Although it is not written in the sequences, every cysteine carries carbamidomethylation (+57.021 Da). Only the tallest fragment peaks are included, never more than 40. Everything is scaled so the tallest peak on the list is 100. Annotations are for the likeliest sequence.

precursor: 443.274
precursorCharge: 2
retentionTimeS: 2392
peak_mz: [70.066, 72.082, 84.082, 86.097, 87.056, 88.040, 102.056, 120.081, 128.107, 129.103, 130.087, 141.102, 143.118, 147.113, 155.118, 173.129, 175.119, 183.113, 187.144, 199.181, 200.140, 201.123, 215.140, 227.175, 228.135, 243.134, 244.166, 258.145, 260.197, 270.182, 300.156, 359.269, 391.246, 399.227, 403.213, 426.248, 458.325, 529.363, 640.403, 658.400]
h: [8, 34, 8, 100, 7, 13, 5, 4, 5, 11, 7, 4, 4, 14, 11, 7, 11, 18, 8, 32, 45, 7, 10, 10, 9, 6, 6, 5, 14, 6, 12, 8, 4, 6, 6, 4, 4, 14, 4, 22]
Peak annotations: 147.113 y1 +K; 260.197 y2 +L; 359.269 y3 +V; 458.325 y4 +V; 529.363 y5 +A; 228.135 b2 +NL; 129.103 y1-H2O; 130.087 y1-NH3; 640.403 y6-H2O; 87.056 a1; 200.140 a2; 215.140 int LE-CO; 243.134 int LE; 270.182 int AVV; 300.156 int EAV; 399.227 int EAVV; 72.082 Imm-V; 84.082 Imm-K-NH3; 86.097 Imm-L/I; 102.056 Imm-E
Peptide matches:
* NLEAVVLK [high]
Matched intensity: 63%

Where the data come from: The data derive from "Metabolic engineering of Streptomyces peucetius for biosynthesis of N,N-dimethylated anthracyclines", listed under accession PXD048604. The sample under study is from Streptomyces peucetius subsp. caesius. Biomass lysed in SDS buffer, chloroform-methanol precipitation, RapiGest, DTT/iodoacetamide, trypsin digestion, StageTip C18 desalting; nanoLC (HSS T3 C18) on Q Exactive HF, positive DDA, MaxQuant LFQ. The digestion used trypsin. Instrument = Q Exactive HF; fragmentation = HCD.